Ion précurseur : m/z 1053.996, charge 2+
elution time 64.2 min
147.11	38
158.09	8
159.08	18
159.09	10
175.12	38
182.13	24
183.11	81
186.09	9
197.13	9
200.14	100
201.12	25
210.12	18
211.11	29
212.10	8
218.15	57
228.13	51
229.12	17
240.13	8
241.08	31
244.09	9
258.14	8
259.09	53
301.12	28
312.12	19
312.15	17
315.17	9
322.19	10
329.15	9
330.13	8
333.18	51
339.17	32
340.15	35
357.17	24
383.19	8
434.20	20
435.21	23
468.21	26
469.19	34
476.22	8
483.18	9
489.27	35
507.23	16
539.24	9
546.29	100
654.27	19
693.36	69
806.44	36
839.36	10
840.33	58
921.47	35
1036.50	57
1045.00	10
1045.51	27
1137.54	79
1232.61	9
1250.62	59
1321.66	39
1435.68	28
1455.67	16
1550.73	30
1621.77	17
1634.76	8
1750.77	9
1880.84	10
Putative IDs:
* QVEEADNALTDDLFGGVDAK (secure)
Mods: none; Monoisotopic mass: 2105.9753 Da; Explained intensity: 78%; Backbone bonds with an ion: 17 of 19; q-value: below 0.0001; Protein match: Eukaryotic translation initiation factor 3 30 kDa subunit (PTTT1_LOCUS49856, A0A8J9X6Y9); Residues whose order the peaks leave open: Q1-V2, G16-V17
Labelled peaks: {"147.11": "y1 +K", "218.15": "y2 +A", "333.18": "y3 +D", "489.27": "y5 +GV", "546.29": "y6 +G", "693.36": "y7 +F", "806.44": "y8 +L", "921.47": "y9 +D", "1036.50": "y10 +D", "1137.54": "y11 +T", "1250.62": "y12 +L", "1321.66": "y13 +A", "1435.68": "y14 +N", "1550.73": "y15 +D", "1621.77": "y16 +A", "228.13": "b2 +QV", "357.17": "b3 +E", "201.12": "y2-NH3", "315.17": "y3-H2O", "1232.61": "y12-H2O", "210.12": "b2-H2O", "211.11": "b2-NH3", "339.17": "b3-H2O", "340.15": "b3-NH3", "468.21": "b4-H2O", "469.19": "b4-NH3", "539.24": "b5-H2O", "654.27": "b6-H2O", "839.36": "b8-H2O", "840.33": "b8-NH3", "200.14": "a2", "1045.00": "precursor-H2O²⁺", "158.09": "int(NA-CO)", "186.09": "int(NA)", "229.12": "int(VE)", "241.08": "int(EE-H2O)", "259.09": "int(EE)", "301.12": "int(ADN)", "312.12": "int(EEA-H2O)", "329.15": "int(GGVD)", "330.13": "int(EEA)"}

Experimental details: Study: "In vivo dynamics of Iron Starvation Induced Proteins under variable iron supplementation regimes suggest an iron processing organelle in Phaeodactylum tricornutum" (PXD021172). The origin of the sample is Phaeodactylum tricornutum. Sample conditions: material: cells. Proteins were cut into peptides with trypsin. Measurements were performed with Q Exactive Plus as the instrument.